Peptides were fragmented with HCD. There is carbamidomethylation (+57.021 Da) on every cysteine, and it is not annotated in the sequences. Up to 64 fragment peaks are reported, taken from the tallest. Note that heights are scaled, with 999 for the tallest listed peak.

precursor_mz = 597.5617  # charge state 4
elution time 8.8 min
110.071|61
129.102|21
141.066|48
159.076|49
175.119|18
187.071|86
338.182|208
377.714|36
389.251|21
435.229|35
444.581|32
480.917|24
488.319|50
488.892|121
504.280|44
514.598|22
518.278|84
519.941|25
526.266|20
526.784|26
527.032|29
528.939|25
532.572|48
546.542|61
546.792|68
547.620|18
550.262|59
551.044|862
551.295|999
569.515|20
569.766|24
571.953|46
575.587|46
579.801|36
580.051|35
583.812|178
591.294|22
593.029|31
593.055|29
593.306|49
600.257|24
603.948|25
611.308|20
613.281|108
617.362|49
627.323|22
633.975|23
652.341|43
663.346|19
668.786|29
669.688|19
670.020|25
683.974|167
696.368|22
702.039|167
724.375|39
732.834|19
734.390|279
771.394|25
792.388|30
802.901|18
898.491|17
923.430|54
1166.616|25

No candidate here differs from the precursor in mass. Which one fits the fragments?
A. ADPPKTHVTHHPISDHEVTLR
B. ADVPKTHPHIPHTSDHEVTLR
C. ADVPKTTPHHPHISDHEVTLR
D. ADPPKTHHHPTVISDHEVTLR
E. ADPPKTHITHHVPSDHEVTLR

A, which is ADPPKTHVTHHPISDHEVTLR.

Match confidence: 99%
Explained peaks: 110.071 H immonium | 159.076 a2 | 175.119 y1 | 187.071 b2 | 338.182 int THV | 377.714 y6²⁺ | 389.251 y3 | 435.229 y7²⁺ | 480.917 y12³⁺ | 488.319 y4 | 514.598 y13³⁺ | 526.784 y18⁴⁺ | 527.032 y18⁴⁺ iso1 | 547.620 y14³⁺ | 550.262 int PISDH | 551.044 y19⁴⁺ | 551.295 y19⁴⁺ iso1 | 579.801 y20⁴⁺ | 580.051 y20⁴⁺ iso1 | 583.812 y10²⁺ | 593.055 prec-H2O⁴⁺ | 593.306 y15³⁺ | 611.308 b11²⁺ | 617.362 y5 | 633.975 b17³⁺ | 652.341 y11²⁺ | 669.688 y17³⁺ | 670.020 y17³⁺ iso1 | 702.039 y18³⁺ | 734.390 y19³⁺ | 771.394 y13²⁺ | 1166.616 y10